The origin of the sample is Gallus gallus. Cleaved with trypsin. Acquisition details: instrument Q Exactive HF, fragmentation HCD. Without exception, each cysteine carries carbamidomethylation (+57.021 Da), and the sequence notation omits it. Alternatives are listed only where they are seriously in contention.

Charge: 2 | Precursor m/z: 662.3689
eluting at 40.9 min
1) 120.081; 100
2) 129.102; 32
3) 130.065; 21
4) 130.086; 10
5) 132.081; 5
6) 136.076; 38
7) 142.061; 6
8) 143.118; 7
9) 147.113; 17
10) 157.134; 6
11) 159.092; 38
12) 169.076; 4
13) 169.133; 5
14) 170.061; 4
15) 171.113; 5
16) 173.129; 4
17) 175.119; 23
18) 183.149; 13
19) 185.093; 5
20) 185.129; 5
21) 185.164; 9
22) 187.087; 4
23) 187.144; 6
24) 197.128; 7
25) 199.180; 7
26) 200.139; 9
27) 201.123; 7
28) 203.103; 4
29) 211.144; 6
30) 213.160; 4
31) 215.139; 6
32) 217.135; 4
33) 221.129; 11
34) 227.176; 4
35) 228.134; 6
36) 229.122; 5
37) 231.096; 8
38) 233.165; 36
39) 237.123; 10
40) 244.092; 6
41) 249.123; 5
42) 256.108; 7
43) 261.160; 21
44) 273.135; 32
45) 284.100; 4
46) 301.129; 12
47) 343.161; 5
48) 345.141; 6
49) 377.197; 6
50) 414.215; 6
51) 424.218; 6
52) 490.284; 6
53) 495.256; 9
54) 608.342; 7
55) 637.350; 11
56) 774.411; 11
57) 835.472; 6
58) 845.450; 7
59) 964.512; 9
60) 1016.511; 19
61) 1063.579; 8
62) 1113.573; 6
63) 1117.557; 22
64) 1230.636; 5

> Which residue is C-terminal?
That is lysine (K).

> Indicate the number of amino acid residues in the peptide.
11 amino acid residues.

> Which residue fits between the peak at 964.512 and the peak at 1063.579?
Subtraction gives 99.067, which matches the residue mass of valine (V) (99.068).

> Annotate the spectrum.
120.081 immonium F, 129.102 y1-H2O+, 130.086 y1-NH3+, 136.076 immonium Y, 147.113 y1+, 233.165 a2+, 261.160 b2+, 343.161 internal VEN, 424.218 y3+, 495.256 y4+, 608.342 y5+, 835.472 y7+, 964.512 y8+, 1063.579 y9+

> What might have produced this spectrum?
1) FLVENILANYK (confidence 99%)
Probable co-eluting peptide: NWLTENLTGNAHFLAMR, charge 3, m/z 663.33; its peaks: 175.119 y1+, 301.129 b2+, 377.197 y3+, 414.215 b3+, 490.284 y4+, 637.350 y5+, 774.411 y6+, 845.450 y7+, 1016.511 y9+, 1117.557 y10+, 1230.636 y11+